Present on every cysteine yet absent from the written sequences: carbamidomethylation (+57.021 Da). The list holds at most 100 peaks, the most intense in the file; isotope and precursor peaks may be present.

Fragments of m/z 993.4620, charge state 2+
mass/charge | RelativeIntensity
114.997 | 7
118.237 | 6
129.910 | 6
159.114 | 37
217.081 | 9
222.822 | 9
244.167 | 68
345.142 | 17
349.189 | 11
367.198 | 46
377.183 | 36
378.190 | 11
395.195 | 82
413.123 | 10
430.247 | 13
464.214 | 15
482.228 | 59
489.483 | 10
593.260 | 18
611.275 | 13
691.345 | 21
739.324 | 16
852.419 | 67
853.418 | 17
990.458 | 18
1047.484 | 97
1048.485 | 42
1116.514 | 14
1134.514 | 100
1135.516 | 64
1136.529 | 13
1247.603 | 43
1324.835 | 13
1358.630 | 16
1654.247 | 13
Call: [Gln->pyro-Glu]-QPSVSEQLSGPSDSSSWPK (0.99)
Chemical formula: C85H128N22O33
Precursor mass error: +4.0 ppm
Share of listed intensity explained: 88%
Cleavages seen: 10 of 18
Protein: Little elongation complex subunit 2 (ICE2, Q659A1)
Species: Homo sapiens
Neutral mass: 1984.909 Da
Fragment matches:
mz,ion
244.17,y2
430.25,y3
691.35,y6
990.46,y9
1047.48,y10
1134.51,y11
1247.60,y12
395.20,b4
482.23,b5
611.28,b6
739.32,b7
852.42,b8
1116.51,y11-H2O
1358.63,y13-NH3
377.18,b4-H2O
464.21,b5-H2O
593.26,b6-H2O
367.20,a4
217.08,internal-SE
345.14,internal-SEQ
378.19,b4-H2O isotope
853.42,b8 isotope
1048.49,y10 isotope
1135.52,y11 isotope
1136.53,y11 2nd isotope

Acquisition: The sample is from Homo sapiens. Digested with trypsin. MS/MS fragmentation: HCD.